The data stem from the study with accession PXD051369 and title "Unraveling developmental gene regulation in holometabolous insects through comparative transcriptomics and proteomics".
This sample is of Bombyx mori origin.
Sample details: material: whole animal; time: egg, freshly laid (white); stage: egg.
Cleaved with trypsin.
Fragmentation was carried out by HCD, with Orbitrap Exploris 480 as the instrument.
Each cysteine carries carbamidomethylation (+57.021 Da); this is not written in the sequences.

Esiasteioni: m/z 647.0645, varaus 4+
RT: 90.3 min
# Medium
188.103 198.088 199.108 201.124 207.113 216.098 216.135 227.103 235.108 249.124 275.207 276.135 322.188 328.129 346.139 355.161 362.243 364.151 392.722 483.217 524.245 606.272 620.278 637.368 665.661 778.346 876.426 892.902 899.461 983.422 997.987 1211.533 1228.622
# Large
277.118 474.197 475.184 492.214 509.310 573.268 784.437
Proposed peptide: QSFEVPEQQHFTDLDFQFSKK
How sure: 0.99
PTMs: none; Precursor error: +2.1 ppm; Share of listed intensity explained: 83%; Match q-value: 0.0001; Protein's organism: Bombyx mori; Measured neutral mass: 2584.229 Da; Order not shown by the fragments: Q1-S2, F3-E4, P6-F11, T12-L14
Ion assignments:
ion	m/z
y2 +KK	275.207
y3 +S	362.243
y4 +F	509.310
y5 +Q	637.368
y6 +F	784.437
y6(2+)	392.722
y7 +D	899.461
y10 +TDL	1228.622
y16(2+)	997.987
y16(3+)	665.661
b2 +QS	216.098
b4 +FE	492.214
y14-NH3(2+)	876.426
b2-H2O	198.088
b3-NH3	346.139
b4-H2O	474.197
b4-NH3	475.184
b5-H2O	573.268
b13-H2O(2+)	778.346
b15-NH3(2+)	892.902
a2	188.103
internal-PE-CO	199.108
internal-SF-CO	207.113
internal-SK	216.135
internal-PE	227.103
internal-SF	235.108
internal-FT	249.124
internal-FQ	276.135
internal-FE	277.118
internal-PEQ	355.161
internal-SFE	364.151
internal-PEQQH	620.278